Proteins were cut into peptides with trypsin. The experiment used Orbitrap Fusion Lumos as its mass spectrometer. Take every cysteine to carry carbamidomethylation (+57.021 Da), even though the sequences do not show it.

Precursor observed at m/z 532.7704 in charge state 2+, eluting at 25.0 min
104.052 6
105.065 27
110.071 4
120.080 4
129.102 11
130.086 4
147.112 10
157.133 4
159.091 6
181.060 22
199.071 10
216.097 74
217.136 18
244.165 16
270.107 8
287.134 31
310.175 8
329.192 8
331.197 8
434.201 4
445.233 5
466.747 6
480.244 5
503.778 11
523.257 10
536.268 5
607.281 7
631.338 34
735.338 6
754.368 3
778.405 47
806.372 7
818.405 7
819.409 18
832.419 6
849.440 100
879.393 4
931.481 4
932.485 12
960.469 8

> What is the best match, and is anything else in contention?
SQAFVSNSPK
P(correct): 99%

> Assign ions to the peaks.
120.080	F immonium
129.102	y1-H2O
130.086	y1-NH3
147.112	y1
199.071	b2-NH3
216.097	b2
244.165	y2
270.107	b3-NH3
287.134	b3
331.197	y3
434.201	b4
480.244	y9-H2O++
631.338	y6
778.405	y7
832.419	y8-NH3
849.440	y8
960.469	y9-NH3

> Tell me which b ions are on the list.
b2, b3 and b4.

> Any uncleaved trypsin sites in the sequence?
Zero missed sites.